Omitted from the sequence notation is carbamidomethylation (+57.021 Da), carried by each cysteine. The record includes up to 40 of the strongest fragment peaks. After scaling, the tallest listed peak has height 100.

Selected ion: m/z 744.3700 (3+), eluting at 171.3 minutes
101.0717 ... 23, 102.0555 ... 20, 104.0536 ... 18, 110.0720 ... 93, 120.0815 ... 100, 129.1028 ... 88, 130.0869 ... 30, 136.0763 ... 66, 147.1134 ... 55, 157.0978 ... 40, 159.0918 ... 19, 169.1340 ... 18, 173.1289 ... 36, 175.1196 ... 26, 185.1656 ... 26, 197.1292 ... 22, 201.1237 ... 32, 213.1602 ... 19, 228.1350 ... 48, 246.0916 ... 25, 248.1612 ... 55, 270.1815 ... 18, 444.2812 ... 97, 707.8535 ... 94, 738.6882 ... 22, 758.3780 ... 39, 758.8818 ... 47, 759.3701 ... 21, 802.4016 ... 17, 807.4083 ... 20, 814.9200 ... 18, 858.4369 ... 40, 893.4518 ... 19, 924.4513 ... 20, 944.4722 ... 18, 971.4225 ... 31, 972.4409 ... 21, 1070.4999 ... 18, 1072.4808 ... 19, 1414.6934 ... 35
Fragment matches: 147.1134 -> y1 +K, 248.1612 -> y2 +T, 444.2812 -> y4 +PV, 1414.6934 -> y13, 707.8535 -> y13²⁺, 758.3780 -> y14²⁺ +T, 814.9200 -> y15²⁺ +L, 858.4369 -> y16²⁺ +S, 157.0978 -> b2 +GV, 270.1815 -> b3 +L, 130.0869 -> y1-NH3, 129.1028 -> a2, 169.1340 -> int. PV-CO, 173.1289 -> int. SL-CO, 185.1656 -> int. VL-CO, 197.1292 -> int. PV, 201.1237 -> int. SL, 213.1602 -> int. VL, 101.0717 -> Q immonium, 104.0536 -> M immonium, 110.0720 -> H immonium, 120.0815 -> F immonium, 758.8818 -> y14²⁺ isotope
Possible identities:
1. GVLN(deam)MSLTPSQGTHTFDPVTK (confidence 0.95)
2. GVLNMSLTPSQGTHTFDPVTK isolated at M+1 (confidence 0.05)
Modifications: deamidation on N4 | Chemical formula: C97H155N25O33S | Error: -2.6 ppm | Cleavages seen: 9 of 20 | Protein: AP-3 complex subunit mu-2 (AP3M2, P53677) | Neutral mass: 2230.088 Da

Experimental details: Species: Homo sapiens. Sample conditions: material: cells; extract: HLA class I bound peptides (immunoprecipitation); fraction: SCX fraction 3. Which fragmentation method? HCD.